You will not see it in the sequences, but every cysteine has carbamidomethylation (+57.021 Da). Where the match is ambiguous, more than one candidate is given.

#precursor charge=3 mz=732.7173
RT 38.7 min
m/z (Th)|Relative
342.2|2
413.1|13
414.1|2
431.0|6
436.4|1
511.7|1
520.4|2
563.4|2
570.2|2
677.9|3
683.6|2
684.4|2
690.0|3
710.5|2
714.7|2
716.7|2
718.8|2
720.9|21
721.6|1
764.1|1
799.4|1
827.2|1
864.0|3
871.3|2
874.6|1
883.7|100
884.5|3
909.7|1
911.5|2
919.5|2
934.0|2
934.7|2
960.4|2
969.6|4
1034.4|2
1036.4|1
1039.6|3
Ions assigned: 1039.6 y10, 720.9 y14 2+, 883.7 y18 2+, 969.6 y20 2+ +TA, 431.0 b4, 960.4 y20-H2O 2+, 342.2 b3-H2O, 413.1 b4-H2O, 414.1 b4-H2O isotope
First choice: (ac)-SETAPAASSTLVPAPVEKPSSK
Reliability: probable, 90%
Could also be: none found
PTMs: acetylation on the N-terminus
Monoisotopic mass: 2195.1321 Da
Mass error: -0.9 ppm
Cleavages seen: 4 of 21
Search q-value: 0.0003
Source protein: Histone H1t (H1-6, Q07133)
Location: 2-23
Taxon: Mus musculus

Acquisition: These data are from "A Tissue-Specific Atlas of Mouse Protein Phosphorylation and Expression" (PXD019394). The sample is from Mus musculus. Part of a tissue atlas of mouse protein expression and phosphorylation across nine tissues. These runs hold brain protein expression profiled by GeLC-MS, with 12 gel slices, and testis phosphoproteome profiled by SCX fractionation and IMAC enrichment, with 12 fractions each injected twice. Conditions of this sample: run type: fraction series; material: testis; extract: phosphopeptides, SCX-IMAC enrichment; fraction: 6. Enzyme: trypsin. Run on LTQ Orbitrap, fragmented with CID. MS2 resolution: low (0.5 m/z tolerance).